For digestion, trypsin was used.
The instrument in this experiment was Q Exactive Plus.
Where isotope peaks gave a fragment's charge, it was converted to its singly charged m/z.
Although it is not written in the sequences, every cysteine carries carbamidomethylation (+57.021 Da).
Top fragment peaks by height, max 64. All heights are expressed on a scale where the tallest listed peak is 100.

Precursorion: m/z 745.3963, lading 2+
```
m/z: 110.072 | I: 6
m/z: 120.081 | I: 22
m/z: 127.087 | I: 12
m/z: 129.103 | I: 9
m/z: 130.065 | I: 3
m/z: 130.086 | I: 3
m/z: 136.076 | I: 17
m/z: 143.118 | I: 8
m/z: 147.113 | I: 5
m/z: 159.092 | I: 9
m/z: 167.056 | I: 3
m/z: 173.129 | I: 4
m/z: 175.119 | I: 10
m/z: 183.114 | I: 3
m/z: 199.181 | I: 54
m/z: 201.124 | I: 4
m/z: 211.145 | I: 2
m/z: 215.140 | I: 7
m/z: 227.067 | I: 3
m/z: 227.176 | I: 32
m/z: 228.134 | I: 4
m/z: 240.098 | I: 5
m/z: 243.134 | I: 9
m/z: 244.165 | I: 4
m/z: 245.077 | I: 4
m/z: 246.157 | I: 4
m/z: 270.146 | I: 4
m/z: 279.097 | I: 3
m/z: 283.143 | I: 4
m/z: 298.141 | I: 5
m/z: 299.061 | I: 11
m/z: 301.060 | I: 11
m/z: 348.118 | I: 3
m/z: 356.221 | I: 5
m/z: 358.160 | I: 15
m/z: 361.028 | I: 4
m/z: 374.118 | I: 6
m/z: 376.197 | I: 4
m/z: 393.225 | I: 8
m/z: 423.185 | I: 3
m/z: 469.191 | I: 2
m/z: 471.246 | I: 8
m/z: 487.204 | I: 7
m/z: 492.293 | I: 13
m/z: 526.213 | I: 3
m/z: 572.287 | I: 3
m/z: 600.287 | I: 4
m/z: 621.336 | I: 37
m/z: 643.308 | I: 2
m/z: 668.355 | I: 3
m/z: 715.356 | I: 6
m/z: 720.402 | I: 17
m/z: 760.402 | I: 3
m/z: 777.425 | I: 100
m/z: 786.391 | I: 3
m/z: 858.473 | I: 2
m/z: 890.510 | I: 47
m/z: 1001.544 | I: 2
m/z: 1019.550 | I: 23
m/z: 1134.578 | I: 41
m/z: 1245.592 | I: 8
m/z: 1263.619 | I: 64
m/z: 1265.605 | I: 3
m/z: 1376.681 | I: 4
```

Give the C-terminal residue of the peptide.
R (arginine).

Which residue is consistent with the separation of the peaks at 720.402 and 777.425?
A difference of 57.023 is observed; it matches glycine (G), residue mass 57.021.

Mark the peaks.
y1 175.119, y2 246.157, y3 393.225, y4 492.293, y5 621.336, y6 720.402, y7 777.425, y8 890.510, y9 1019.550, y10 1134.578, y11 1263.619, b2 227.176, b3 356.221, b4 471.246, b5 600.287, y3-NH3 376.197, y7-NH3 760.402, y9-H2O 1001.544, a2 199.181, internal LE-CO 215.140, internal ED-H2O 227.067, internal LE 243.134, internal ED 245.077, internal LED 358.160, internal EDE 374.118, internal LEDE 487.204, imm F 120.081

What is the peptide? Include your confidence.
* LLEDELGVEVFAR (prob. 99%)

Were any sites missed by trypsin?
No, none.

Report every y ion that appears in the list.
y1, y2, y3, y4, y5, y6, y7, y8, y9, y10 and y11.